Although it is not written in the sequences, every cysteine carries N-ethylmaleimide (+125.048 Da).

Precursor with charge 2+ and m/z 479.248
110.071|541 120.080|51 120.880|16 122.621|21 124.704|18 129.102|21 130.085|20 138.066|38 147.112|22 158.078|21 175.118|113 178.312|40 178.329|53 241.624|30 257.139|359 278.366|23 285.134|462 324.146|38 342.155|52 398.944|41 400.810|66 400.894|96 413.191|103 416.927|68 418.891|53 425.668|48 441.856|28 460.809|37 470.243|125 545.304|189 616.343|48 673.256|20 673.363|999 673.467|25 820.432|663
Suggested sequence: HFGAPSSVR [99%]
Chemical formula: C42H64N14O12; Measured neutral mass: 956.481 Da; Cleavage: one end was not made by the enzyme
Ion assignments:
- y1, 175.118
- y5, 545.304
- y6, 616.343
- y7, 673.363
- y8, 820.432
- b2, 285.134
- b3, 342.155
- b4, 413.191
- b3-H2O, 324.146
- a2, 257.139
- parent-H2O++, 470.243
- immonium H, 110.071
- immonium F, 120.080

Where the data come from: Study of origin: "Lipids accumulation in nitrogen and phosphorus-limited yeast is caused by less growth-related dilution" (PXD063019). Organisms in this study: Yarrowia lipolytica and Rhodotorula toruloides. Sample details: strain: IFO0880; material: cells; method: label-free data-dependent acquisition, Orbitrap Fusion Lumos. Cleaved with trypsin. The fragmentation method was HCD.